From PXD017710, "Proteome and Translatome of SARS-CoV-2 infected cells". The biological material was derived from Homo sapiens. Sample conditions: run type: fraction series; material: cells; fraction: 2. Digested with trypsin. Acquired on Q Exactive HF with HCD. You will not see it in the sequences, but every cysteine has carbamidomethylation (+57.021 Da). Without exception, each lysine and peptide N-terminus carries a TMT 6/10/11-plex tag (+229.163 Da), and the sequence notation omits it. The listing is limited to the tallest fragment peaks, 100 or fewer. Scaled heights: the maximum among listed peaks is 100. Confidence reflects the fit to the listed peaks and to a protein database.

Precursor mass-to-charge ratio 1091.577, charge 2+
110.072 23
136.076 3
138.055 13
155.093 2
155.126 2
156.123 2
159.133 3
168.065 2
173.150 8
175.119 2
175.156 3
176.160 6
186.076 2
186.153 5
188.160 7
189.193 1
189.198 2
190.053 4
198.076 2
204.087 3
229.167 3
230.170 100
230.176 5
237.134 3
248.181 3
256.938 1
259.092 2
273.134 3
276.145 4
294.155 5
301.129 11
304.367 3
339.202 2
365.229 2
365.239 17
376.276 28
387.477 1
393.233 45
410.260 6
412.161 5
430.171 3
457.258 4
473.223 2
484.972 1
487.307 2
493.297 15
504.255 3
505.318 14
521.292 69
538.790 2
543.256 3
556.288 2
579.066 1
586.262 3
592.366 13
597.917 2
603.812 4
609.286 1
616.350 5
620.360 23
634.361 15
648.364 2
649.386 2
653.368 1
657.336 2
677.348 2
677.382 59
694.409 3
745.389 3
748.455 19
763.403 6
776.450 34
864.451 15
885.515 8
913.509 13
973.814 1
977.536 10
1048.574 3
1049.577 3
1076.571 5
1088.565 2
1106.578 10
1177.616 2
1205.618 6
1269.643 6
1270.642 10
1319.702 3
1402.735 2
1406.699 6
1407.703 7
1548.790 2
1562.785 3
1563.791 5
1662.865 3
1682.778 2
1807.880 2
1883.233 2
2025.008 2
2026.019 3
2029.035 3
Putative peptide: YQVGVHYELTEEEK 99%
PTMs: only the fixed ones
Formula: C93[13C]8H154N20[15N]2O31
Matched intensity: 81%
Protein's organism: Homo sapiens
Observed mass: 2181.139 Da
Stretches of unproven order: none
Peaks accounted for:
- 110.072: imm. H
- 136.076: imm. Y
- 230.170: whole tag
- 237.134: int. VH
- 259.092: int. EE
- 273.134: int. HY-CO
- 294.155: int. GVH
- 301.129: int. HY
- 365.239: a1
- 376.276: y1
- 393.233: b1
- 412.161: int. HYE-H2O
- 430.171: int. HYE
- 473.223: int. ELTE
- 487.307: y2-H2O
- 493.297: a2
- 505.318: y2
- 521.292: b2
- 538.790: b7^2
- 543.256: int. HYEL
- 592.366: a3
- 616.350: y3-H2O
- 620.360: b3
- 634.361: y3
- 649.386: a4
- 677.382: b4
- 745.389: y4-H2O
- 748.455: a5
- 763.403: y4
- 776.450: b5
- 864.451: y5
- 885.515: a6
- 913.509: b6
- 977.536: y6
- 1048.574: a7
- 1049.577: a7 13C
- 1076.571: b7
- 1088.565: y7-H2O
- 1106.578: y7
- 1177.616: a8
- 1205.618: b8
- 1269.643: y8
- 1270.642: y8 13C
- 1406.699: y9
- 1407.703: y9 13C
- 1548.790: b11
- 1562.785: y11
- 1563.791: y11 13C